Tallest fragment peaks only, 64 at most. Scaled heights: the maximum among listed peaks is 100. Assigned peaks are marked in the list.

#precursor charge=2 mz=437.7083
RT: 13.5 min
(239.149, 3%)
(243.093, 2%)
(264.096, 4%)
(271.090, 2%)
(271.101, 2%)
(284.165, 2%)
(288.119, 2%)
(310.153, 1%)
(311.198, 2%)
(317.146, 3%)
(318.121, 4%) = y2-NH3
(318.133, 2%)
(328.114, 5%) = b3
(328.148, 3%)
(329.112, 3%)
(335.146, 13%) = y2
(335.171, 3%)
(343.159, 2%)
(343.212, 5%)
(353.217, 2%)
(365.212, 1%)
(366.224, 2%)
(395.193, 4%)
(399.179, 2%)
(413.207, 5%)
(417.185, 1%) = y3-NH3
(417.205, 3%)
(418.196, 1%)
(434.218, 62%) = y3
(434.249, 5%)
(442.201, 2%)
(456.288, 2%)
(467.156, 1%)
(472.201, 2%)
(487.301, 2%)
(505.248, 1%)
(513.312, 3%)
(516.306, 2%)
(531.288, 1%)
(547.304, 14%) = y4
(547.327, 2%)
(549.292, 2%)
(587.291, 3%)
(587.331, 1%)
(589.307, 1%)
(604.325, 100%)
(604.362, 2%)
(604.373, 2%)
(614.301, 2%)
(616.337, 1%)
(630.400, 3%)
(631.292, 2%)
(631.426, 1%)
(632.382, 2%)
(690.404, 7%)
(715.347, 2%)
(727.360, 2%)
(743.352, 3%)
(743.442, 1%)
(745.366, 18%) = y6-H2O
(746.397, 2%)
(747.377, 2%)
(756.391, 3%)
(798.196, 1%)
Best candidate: [-17.0265]-QESLVC[+57.0215]R [likely]
Measured neutral mass: 873.402 Da

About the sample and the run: Species listed for the study: Homo sapiens and Sus scrofa domesticus. The enzyme used for digestion was trypsin. Acquisition instrument: Bruker Daltonics timsTOF series.